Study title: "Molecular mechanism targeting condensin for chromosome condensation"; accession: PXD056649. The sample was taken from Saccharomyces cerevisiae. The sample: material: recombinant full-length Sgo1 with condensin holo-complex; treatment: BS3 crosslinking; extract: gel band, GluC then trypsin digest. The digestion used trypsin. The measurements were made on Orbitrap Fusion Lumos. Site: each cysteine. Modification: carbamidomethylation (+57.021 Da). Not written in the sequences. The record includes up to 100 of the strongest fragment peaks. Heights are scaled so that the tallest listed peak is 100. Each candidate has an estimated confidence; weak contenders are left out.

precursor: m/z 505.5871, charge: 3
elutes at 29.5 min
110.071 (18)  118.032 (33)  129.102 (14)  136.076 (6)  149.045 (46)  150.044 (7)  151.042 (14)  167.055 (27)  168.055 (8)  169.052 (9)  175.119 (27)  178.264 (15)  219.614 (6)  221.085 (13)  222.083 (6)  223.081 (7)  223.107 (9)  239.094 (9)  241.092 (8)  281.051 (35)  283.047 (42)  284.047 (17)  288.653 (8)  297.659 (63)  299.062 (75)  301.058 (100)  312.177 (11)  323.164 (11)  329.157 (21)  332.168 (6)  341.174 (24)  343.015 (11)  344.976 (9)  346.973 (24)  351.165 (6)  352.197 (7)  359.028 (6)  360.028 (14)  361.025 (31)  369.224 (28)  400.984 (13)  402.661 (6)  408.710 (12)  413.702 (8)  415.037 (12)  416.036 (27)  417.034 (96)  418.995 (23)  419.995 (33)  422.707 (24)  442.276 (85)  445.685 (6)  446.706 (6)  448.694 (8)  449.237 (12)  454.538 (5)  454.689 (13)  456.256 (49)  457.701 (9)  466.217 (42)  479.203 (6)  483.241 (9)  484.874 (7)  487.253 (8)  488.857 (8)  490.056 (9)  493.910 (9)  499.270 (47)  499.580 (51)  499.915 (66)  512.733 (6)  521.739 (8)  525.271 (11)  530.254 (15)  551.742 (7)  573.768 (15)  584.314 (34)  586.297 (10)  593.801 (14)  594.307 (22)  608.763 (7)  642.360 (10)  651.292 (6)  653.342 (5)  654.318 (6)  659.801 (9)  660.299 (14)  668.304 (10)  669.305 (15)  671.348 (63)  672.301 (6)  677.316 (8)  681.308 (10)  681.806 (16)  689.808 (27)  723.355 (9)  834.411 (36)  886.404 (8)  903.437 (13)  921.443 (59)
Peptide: GRDHKSYSQSPPR
Confidence in the match: secure, 99%
Modifications: none; Error: +0.6 ppm; Intensity explained: 37%
Marked peaks: 110.071 imm(H) | 136.076 imm(Y) | 175.119 y1 | 288.653 b5-H2O(2+) | 297.659 b5(2+) | 329.157 b3 | 332.168 b6-H2O(2+) | 341.174 b6(2+) | 352.197 y3-NH3 | 369.224 y3 | 413.702 b7-H2O(2+) | 422.707 b7(2+) | 456.256 y4 | 466.217 b4 | 499.580 prec-H2O(3+) | 499.915 prec-NH3(3+) | 521.739 b9-NH3(2+) | 525.271 y9(2+) | 530.254 b9(2+) | 573.768 b10(2+) | 584.314 y5 | 593.801 y10(2+) | 594.307 b5 | 653.342 y6-H2O | 654.318 y6-NH3 | 671.348 y6 | 834.411 y7 | 903.437 y8-H2O | 921.443 y8